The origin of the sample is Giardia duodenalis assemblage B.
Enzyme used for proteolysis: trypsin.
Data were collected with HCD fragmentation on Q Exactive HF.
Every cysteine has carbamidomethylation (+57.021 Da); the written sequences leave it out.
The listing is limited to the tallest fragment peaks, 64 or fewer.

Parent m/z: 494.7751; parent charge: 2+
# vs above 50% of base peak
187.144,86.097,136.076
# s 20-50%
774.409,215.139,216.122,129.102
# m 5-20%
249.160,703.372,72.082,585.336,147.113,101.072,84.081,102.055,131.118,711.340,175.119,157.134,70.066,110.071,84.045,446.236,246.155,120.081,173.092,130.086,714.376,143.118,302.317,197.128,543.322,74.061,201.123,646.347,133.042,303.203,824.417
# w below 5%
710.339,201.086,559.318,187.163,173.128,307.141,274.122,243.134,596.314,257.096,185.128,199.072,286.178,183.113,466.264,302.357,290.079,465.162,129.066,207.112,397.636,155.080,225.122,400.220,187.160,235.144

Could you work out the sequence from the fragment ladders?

Precursor m/z 494.7751 at 2+ works out to 987.536 Da neutral mass.

The y-ion series, read from the C-terminus, with a start of 19.018 (water plus a proton):
y1 175.119: +156.101 = R
y2 246.155: +71.036 = A
y4 446.236: +200.081 = a gap that could be A + E
y5 559.318: +113.082 = L/I
y6 646.347: +87.029 = S
y7 703.372: +57.025 = G
y8 774.409: +71.037 = A
Interval from the last y ion to the full peptide (MH+): 214.13 = a gap that could be L/I + T

b ladder (N-terminus first), start = proton (1.007):
b2 215.139: +214.132 = a gap that could be L/I + T
b3 286.178: +71.039 = A

Reading, N- to C-terminus: [gap 214.132]AGSL[gap 200.081]AR (unresolved stretches are given as masses). Leu and Ile weigh the same, so both are written L.

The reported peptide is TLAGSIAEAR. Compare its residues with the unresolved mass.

214.132 = TL (calculated 214.132)
200.081 = AE (calculated 200.080)
Calculated mass 987.535 Da; observed 987.536 Da.

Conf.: 0.99
Peak labels: 175.119 [y1]; 246.155 [y2]; 446.236 [y4]; 559.318 [y5]; 646.347 [y6]; 703.372 [y7]; 774.409 [y8]; 215.139 [b2]; 286.178 [b3]; 197.128 [b2-H2O]; 74.061 [a1]; 187.144 [a2]; 101.072 [int. AG-CO]; 129.066 [int. AG]; 157.134 [int. LA-CO]; 173.092 [int. AE-CO]; 173.128 [int. SI-CO]; 183.113 [int. SI-H2O]; 185.128 [int. LA]; 201.086 [int. AE]; 201.123 [int. SI]; 84.045 [imm. E-H2O]; 86.097 [imm. L/I]; 102.055 [imm. E]